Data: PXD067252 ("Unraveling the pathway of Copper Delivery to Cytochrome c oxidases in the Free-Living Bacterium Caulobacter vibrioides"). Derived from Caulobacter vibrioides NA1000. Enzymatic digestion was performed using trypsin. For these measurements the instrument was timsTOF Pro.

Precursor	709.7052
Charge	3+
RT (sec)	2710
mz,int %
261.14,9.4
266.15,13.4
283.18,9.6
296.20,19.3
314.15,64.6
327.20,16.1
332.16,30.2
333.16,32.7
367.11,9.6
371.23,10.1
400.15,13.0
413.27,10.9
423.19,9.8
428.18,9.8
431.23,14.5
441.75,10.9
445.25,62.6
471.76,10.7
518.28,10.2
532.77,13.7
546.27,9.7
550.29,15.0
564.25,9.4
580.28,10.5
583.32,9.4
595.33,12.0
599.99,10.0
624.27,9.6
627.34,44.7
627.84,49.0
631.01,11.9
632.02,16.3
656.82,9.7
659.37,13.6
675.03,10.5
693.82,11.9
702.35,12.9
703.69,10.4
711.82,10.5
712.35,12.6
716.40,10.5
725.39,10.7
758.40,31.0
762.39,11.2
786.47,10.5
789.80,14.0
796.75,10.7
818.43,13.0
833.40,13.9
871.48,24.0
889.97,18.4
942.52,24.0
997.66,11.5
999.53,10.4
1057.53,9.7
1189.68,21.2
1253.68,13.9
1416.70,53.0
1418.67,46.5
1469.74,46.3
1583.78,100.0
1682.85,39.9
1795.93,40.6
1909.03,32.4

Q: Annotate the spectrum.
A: 758.40 = y6 | 871.48 = y7 +L | 942.52 = y8 +A | 471.76 = y8^2 | 1057.53 = y9 +D | 1253.68 = y11 +PV | 627.34 = y11^2 | 1469.74 = y13 +SE | 1583.78 = y14 +N | 1682.85 = y15 +V | 1795.93 = y16 +L | 1909.03 = y17 +I | 332.16 = b3 +MSI | 445.25 = b4 +L | 1189.68 = y11-CH4SO | 833.40 = y15-NH3^2 | 889.97 = y16-NH3^2 | 314.15 = b3-H2O | 703.69 = p-H2O^3 | 327.20 = int. LVN | 413.27 = int. SILV | 428.18 = int. NSEP | 627.84 = y11^2 iso1

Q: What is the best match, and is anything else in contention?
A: MSILVNSEPVDALSM(ox)LVHR
How sure: 99%

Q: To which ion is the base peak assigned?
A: What appears at m/z 1583.78 is y14, namely the last 14 residues (NSEPVDALSMLVHR), charge 1+.